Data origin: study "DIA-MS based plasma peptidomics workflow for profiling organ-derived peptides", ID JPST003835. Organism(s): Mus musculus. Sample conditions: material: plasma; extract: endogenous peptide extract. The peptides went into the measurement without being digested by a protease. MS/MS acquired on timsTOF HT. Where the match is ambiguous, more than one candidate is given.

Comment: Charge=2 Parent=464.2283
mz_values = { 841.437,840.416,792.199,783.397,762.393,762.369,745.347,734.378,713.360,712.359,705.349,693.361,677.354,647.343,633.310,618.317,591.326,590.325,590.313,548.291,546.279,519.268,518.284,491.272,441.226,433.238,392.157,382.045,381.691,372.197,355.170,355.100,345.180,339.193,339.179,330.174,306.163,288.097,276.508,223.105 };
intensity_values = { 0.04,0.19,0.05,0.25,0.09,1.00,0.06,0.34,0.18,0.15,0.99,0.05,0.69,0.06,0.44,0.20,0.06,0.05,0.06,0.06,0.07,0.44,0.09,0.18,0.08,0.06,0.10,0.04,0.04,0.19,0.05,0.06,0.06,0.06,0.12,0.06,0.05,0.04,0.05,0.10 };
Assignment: SGARFWGF
Match probability: 99%
Other contenders: none
Chemical formula: C45H58N12O10
From protein: Single-strand selective monofunctional uracil DNA glycosylase (Smug1, Q6P5C5)
Protein positions: 139-146
Stretches of unproven order: none
Ions assigned: 223.105 y2; 355.170 b4-NH3; 372.197 b4; 381.691 b7++; 491.272 a5; 519.268 b5; 677.354 a6; 705.349 b6; 712.359 y5; 734.378 a7; 745.347 b7-NH3; 762.369 b7; 783.397 y6; 840.416 y7